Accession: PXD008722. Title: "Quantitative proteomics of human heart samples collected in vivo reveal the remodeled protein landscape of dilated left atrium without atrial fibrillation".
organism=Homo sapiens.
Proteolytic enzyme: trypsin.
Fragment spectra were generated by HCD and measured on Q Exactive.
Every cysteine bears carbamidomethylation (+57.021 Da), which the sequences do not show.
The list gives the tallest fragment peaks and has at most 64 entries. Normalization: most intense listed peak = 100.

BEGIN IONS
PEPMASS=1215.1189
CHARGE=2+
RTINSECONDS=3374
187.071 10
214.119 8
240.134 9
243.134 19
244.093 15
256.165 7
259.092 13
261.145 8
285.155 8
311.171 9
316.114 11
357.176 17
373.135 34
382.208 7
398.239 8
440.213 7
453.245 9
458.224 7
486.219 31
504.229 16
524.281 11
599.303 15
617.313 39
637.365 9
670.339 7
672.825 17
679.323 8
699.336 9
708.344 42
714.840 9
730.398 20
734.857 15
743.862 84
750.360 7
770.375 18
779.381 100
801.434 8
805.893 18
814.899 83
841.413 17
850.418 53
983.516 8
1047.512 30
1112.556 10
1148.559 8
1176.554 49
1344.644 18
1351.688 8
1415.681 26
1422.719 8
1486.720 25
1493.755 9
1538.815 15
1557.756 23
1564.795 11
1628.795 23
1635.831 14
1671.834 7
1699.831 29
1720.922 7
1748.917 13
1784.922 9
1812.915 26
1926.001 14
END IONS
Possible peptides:
1. SLTEEM(+15.99)ALREPAAAAAALLGGEEI [99%]
Molecular formula: C103H173N27O38S
Precursor mass error: +3.2 ppm
Explained intensity: 93%
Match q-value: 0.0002
Protein: Dickkopf-related protein 3 (DKK3, Q9UBP4)
Protein positions: 327-350
Order not shown by the fragments: S1-L8, P11-A12, G20-E22, E23-I24
Assignments: 187.071 internal GE | 214.119 internal AAA | 240.134 internal PAA | 243.134 y_2-H2O+ | 244.093 internal GGE | 256.165 internal AAL | 259.092 internal EE | 261.145 y_2+ | 285.155 internal AAAA | 311.171 internal PAAA | 316.114 internal GEE | 357.176 internal LGGE | 373.135 internal GGEE | 382.208 internal PAAAA | 453.245 internal PAAAAA | 486.219 y_5-H2O+ | 504.229 y_5+ | 599.303 y_6-H2O+ | 617.313 y_6+ | 672.825 b_12++ | 699.336 b_13-H2O++ | 708.344 b_13++ | 730.398 y_7+ | 734.857 b_14-H2O++ | 743.862 b_14++ | 770.375 b_15-H2O++ | 779.381 b_15++ | 801.434 y_8+ | 805.893 b_16-H2O++ | 814.899 b_16++ | 841.413 b_17-H2O++ | 850.418 b_17++ | 983.516 b_9-CH4SO+ | 1047.512 b_9+ | 1112.556 b_10-CH4SO+ | 1148.559 a_10+ | 1176.554 b_10+ | 1344.644 b_12+ | 1351.688 b_13-CH4SO+ | 1415.681 b_13+ | 1422.719 b_14-CH4SO+ | 1486.720 b_14+ | 1493.755 b_15-CH4SO+ | 1538.815 y_16+ | 1557.756 b_15+ | 1564.795 b_16-CH4SO+ | 1628.795 b_16+ | 1635.831 b_17-CH4SO+ | 1671.834 a_17+ | 1699.831 b_17+ | 1748.917 b_18-CH4SO+ | 1784.922 a_18+ | 1812.915 b_18+ | 1926.001 b_19+